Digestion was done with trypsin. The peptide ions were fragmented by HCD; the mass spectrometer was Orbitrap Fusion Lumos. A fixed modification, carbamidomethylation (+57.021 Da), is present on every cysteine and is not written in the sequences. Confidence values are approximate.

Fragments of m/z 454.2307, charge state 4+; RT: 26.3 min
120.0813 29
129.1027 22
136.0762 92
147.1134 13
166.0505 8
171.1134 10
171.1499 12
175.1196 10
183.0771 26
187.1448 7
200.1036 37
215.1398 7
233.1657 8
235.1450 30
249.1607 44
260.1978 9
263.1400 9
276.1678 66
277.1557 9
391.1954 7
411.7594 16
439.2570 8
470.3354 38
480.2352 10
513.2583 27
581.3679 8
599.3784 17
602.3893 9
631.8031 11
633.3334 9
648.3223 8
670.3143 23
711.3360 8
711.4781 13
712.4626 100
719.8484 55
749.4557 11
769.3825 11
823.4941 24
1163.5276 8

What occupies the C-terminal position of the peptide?
R, arginine.

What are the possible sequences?
LYVVDRFCGANKDTR
Assignment confidence: 99%
Lower-ranked matches: -

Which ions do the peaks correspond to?
120.0813  F immonium
136.0762  Y immonium
175.1196  y(1)
235.1450  internal YV-CO
249.1607  a(2)
263.1400  internal YV
276.1678  y(2)
277.1557  b(2)
391.1954  y(3)
480.2352  y(12)^3
513.2583  y(13)^3
633.3334  y(5)
648.3223  b(11)^2
670.3143  y(11)^2
711.3360  y(12)-NH3^2
719.8484  y(12)^2
769.3825  y(13)^2

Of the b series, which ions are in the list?
b2 and b11.

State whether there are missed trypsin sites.
Total missed: 2 (after R6 and K12).